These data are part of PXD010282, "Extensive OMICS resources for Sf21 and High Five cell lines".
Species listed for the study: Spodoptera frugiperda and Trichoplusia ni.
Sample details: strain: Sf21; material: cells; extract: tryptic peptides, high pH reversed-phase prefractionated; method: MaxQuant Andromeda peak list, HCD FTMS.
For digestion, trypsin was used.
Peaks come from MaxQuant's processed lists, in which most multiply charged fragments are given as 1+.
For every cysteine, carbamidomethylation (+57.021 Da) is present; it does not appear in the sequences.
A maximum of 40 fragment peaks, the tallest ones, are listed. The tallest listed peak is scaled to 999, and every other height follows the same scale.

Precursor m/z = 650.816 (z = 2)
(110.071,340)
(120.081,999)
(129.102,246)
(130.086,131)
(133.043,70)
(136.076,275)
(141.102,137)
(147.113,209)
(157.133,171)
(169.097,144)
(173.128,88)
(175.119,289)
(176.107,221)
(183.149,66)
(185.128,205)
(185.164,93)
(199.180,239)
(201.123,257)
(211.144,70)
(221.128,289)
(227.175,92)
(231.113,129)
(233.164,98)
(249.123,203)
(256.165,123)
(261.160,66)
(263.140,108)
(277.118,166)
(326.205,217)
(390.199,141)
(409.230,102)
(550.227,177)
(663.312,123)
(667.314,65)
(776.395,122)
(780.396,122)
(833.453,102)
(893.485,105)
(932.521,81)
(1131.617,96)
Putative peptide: FTFELLCNEK (confidence 0.99)
Mods: only the fixed ones
Formula: C59H89N13O18S
Calculated mass: 1299.6169 Da
Intensity explained: 41%
Cleavages seen: 6 of 9
Precursor neutral mass: 1299.617 Da
Stretches of unproven order: F1-T2, F3-E4, N8-E9
Annotated peaks:
Imm-F	120.081
y1-H2O	129.102
y1-NH3	130.086
Imm-C(cam)	133.043
y1	147.113
a2	221.128
b2-H2O	231.113
b2	249.123
y3	390.199
y4	550.227
y5	663.312
y6	776.395